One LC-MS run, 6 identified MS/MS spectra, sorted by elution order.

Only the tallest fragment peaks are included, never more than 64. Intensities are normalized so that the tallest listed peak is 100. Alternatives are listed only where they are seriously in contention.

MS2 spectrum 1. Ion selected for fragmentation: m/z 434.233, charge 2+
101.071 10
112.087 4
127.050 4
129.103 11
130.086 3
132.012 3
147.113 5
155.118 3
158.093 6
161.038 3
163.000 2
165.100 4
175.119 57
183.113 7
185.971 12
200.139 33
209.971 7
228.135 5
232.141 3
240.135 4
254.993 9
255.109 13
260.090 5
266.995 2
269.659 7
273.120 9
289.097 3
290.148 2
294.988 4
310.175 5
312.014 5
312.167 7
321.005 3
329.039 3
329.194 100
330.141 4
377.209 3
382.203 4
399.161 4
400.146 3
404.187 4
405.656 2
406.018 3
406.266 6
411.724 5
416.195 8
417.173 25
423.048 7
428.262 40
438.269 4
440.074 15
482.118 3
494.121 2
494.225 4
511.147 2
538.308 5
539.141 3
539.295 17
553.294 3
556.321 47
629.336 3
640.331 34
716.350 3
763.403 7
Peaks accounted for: 147.113 -> y1 | 310.175 -> y2 | 438.269 -> y3 | 553.294 -> y4 | 640.331 -> y5 | 377.209 -> y6++ | 228.135 -> b2 | 129.103 -> y1-H2O | 130.086 -> y1-NH3 | 200.139 -> a2
Interpretation: NISDKYK
Estimated confidence: 90%
Alternatives: none

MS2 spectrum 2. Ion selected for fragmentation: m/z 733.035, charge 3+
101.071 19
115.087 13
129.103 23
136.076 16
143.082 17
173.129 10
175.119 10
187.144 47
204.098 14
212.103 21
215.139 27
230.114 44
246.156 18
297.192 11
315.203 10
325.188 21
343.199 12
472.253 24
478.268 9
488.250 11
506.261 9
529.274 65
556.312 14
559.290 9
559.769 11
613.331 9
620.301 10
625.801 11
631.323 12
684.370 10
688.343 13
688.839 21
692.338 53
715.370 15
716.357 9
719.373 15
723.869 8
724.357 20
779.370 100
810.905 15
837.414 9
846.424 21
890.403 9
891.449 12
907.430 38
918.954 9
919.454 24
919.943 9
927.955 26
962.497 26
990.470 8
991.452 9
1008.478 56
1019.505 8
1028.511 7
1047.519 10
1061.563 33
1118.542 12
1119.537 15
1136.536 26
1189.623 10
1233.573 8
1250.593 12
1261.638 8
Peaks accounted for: 175.119 -> y1 | 246.156 -> y2 | 472.253 -> y4 | 529.274 -> y5 | 692.338 -> y6 | 779.370 -> y7 | 907.430 -> y8 | 1008.478 -> y9 | 1136.536 -> y10 | 810.905 -> y15++ | 846.424 -> y16++ | 927.955 -> y17++ | 143.082 -> b2 | 230.114 -> b3 | 343.199 -> b4 | 506.261 -> b5 | 962.497 -> b10 | 1061.563 -> b11 | 1189.623 -> b12 | 890.403 -> y8-NH3 | 990.470 -> y9-H2O | 991.452 -> y9-NH3 | 559.769 -> y10-H2O++ | 837.414 -> y16-H2O++ | 918.954 -> y17-H2O++ | 1019.505 -> y19-NH3++ | 212.103 -> b3-H2O | 325.188 -> b4-H2O | 488.250 -> b5-H2O | 559.290 -> b6-H2O | 115.087 -> a2 | 315.203 -> a4 | 478.268 -> a5 | 101.071 -> Imm-Q | 136.076 -> Imm-Y
Interpretation: AASLYAGKEAVQTQSYGPEAR
Estimated confidence: 99%
Alternatives: none

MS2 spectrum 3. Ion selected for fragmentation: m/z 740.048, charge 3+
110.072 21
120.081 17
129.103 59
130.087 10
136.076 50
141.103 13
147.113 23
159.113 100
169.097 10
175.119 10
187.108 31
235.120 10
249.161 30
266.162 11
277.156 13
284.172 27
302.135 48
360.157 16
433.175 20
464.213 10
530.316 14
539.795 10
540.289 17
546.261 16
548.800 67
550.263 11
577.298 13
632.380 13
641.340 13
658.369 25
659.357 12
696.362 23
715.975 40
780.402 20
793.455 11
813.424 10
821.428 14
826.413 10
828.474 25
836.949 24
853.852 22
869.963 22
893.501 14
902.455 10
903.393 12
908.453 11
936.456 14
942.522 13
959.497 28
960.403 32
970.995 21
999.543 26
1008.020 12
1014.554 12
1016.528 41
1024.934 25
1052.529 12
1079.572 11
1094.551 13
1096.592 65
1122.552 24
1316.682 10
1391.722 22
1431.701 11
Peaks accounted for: 147.113 -> y1 | 284.172 -> y2 | 530.316 -> y4 | 658.369 -> y5 | 828.474 -> y7 | 942.522 -> y8 | 999.543 -> y9 | 1096.592 -> y10 | 548.800 -> y10++ | 1316.682 -> y12 | 1431.701 -> y13 | 780.402 -> y14++ | 836.949 -> y15++ | 893.501 -> y16++ | 1016.528 -> y18++ | 187.108 -> b2 | 302.135 -> b3 | 433.175 -> b4 | 546.261 -> b5 | 902.455 -> b8 | 959.497 -> b9 | 1122.552 -> b10 | 129.103 -> y1-H2O | 130.087 -> y1-NH3 | 266.162 -> y2-H2O | 1079.572 -> y10-NH3 | 540.289 -> y10-NH3++ | 1008.020 -> y18-NH3++ | 169.097 -> b2-H2O | 641.340 -> b6-H2O | 159.113 -> a2 | 1094.551 -> a10 | 360.157 -> DMI internal | 464.213 -> KDGY internal | 110.072 -> Imm-H | 120.081 -> Imm-F | 136.076 -> Imm-Y
Interpretation: SVDMILKDGYPGNGIQFVHK
Estimated confidence: 99%
Alternatives: none

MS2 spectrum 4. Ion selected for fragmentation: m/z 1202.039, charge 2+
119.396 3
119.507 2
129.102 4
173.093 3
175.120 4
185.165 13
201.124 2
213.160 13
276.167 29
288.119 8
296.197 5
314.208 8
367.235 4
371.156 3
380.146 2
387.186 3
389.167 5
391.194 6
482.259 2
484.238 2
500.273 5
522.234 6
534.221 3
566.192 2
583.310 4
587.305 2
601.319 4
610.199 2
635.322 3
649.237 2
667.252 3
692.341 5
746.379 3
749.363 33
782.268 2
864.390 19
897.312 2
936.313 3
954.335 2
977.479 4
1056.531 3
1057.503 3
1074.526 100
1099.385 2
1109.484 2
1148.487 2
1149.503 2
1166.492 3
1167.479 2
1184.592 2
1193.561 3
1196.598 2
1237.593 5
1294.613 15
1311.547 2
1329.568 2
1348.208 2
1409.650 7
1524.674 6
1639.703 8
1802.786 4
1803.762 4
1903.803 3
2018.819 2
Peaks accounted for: 175.120 -> y1 | 276.167 -> y2 | 391.194 -> y3 | 522.234 -> y4 | 635.322 -> y5 | 692.341 -> y6 | 749.363 -> y7 | 864.390 -> y8 | 977.479 -> y9 | 1074.526 -> y10 | 1237.593 -> y11 | 1294.613 -> y12 | 1409.650 -> y13 | 1524.674 -> y14 | 1639.703 -> y15 | 1802.786 -> y16 | 1903.803 -> y17 | 2018.819 -> y18 | 213.160 -> b2 | 314.208 -> b3 | 500.273 -> b5 | 601.319 -> b6 | 1109.484 -> b10 | 1166.492 -> b11 | 1329.568 -> b12 | 1056.531 -> y10-H2O | 1057.503 -> y10-NH3 | 296.197 -> b3-H2O | 367.235 -> b4-H2O | 482.259 -> b5-H2O | 583.310 -> b6-H2O | 746.379 -> b7-H2O | 1148.487 -> b11-H2O | 1311.547 -> b12-H2O | 185.165 -> a2 | 173.093 -> TA internal | 201.124 -> VT internal | 288.119 -> TAD internal | 380.146 -> DTY internal | 387.186 -> VTAD internal | 389.167 -> TADT internal
Interpretation: IVTADTYDDDGYPIDGGLMDTR
Estimated confidence: 99%
Alternatives: none

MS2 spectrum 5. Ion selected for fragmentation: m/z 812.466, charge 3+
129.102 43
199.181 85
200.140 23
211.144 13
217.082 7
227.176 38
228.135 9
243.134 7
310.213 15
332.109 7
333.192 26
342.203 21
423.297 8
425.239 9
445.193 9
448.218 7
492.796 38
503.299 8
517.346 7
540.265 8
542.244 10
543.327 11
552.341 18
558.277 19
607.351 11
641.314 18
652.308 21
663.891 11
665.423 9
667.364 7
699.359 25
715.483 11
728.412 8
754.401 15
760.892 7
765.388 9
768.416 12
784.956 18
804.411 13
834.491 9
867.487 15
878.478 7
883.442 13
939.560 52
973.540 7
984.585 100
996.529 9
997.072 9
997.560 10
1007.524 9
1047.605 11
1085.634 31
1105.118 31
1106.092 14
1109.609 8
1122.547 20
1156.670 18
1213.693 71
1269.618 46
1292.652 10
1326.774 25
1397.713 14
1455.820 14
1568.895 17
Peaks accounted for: 517.346 -> y4 | 715.483 -> y6 | 984.585 -> y9 | 492.796 -> y9++ | 1085.634 -> y10 | 1156.670 -> y11 | 1213.693 -> y12 | 607.351 -> y12++ | 1326.774 -> y13 | 663.891 -> y13++ | 1455.820 -> y14 | 728.412 -> y14++ | 1568.895 -> y15 | 784.956 -> y15++ | 834.491 -> y16++ | 939.560 -> y18++ | 997.072 -> y19++ | 1047.605 -> y20++ | 1105.118 -> y21++ | 227.176 -> b2 | 342.203 -> b3 | 558.277 -> b5 | 768.416 -> b7 | 867.487 -> b8 | 1109.609 -> b10 | 425.239 -> b4-H2O | 540.265 -> b5-H2O | 199.181 -> a2 | 211.144 -> PL internal | 217.082 -> DT internal | 243.134 -> LE internal | 310.213 -> PLV internal | 332.109 -> DTD internal | 423.297 -> PLVL internal | 445.193 -> LDTD internal | 552.341 -> PLVLE internal | 665.423 -> PLVLEI internal
Interpretation: LLDTDPLVLEIGATPGDVVKITR
Estimated confidence: 99%
Alternatives: none
Probable second peptide in the scan: NLKFDELIGFDWK [z=2] - 228.135 -> b2 | 333.192 -> y2 | 448.218 -> y3 | 503.299 -> b4 | 652.308 -> y5 | 878.478 -> y7 | 973.540 -> b8 | 1007.524 -> y8 | 1122.547 -> y9 | 1269.618 -> y10 | 1292.652 -> b11 | 1397.713 -> y11

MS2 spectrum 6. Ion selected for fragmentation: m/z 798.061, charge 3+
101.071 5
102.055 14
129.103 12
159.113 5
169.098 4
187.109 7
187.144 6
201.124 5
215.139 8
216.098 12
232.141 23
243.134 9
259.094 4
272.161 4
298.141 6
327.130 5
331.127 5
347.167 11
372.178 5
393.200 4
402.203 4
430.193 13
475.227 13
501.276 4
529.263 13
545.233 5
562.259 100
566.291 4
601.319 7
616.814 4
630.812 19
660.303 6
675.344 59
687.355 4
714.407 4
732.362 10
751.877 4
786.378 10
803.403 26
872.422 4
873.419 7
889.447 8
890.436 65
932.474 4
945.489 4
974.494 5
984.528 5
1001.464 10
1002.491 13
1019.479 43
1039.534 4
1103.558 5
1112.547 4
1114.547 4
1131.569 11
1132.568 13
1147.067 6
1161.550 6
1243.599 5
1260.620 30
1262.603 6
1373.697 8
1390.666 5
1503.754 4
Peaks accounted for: 232.141 -> y2 | 347.167 -> y3 | 475.227 -> y4 | 562.259 -> y5 | 675.344 -> y6 | 803.403 -> y7 | 402.203 -> y7++ | 890.436 -> y8 | 1019.479 -> y9 | 1132.568 -> y10 | 1147.067 -> y20++ | 187.109 -> b2 | 430.193 -> b4 | 529.263 -> b5 | 660.303 -> b6 | 889.447 -> b8 | 1131.569 -> b10 | 566.291 -> b10++ | 1260.620 -> b11 | 630.812 -> b11++ | 1373.697 -> b12 | 687.355 -> b12++ | 751.877 -> b13++ | 545.233 -> y5-NH3 | 786.378 -> y7-NH3 | 393.200 -> y7-H2O++ | 1001.464 -> y9-H2O | 169.098 -> b2-H2O | 298.141 -> b3-H2O | 872.422 -> b8-NH3 | 984.528 -> b9-H2O | 1114.547 -> b10-NH3 | 1243.599 -> b11-NH3 | 159.113 -> a2 | 187.144 -> TI-CO internal | 201.124 -> IS internal | 215.139 -> TI internal | 216.098 -> SQ internal | 243.134 -> IE internal | 259.094 -> EE internal | 331.127 -> SEN internal | 372.178 -> IEE internal | 101.071 -> Imm-Q | 102.055 -> Imm-E
Interpretation: VSENVMKTIEEIESQISQDGR
Estimated confidence: 99%
Alternatives: none

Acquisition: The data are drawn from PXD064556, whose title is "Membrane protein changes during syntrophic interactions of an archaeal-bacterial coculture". The study's record names Nitratidesulfovibrio vulgaris str. Hildenborough and Methanococcus maripaludis S2. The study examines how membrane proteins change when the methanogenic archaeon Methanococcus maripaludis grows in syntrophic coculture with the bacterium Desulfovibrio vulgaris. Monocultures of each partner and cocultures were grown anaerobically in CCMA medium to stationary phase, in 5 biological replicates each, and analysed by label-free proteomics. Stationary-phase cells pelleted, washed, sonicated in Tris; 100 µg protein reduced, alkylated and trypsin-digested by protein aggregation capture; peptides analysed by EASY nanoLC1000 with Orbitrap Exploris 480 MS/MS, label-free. Experimental condition: treatment: monoculture; material: whole cells; medium: CCMA medium, anaerobic, 37 °C; time: stationary phase. Enzyme: trypsin. The mass spectrometer used was Orbitrap Exploris 480, with HCD as the fragmentation method.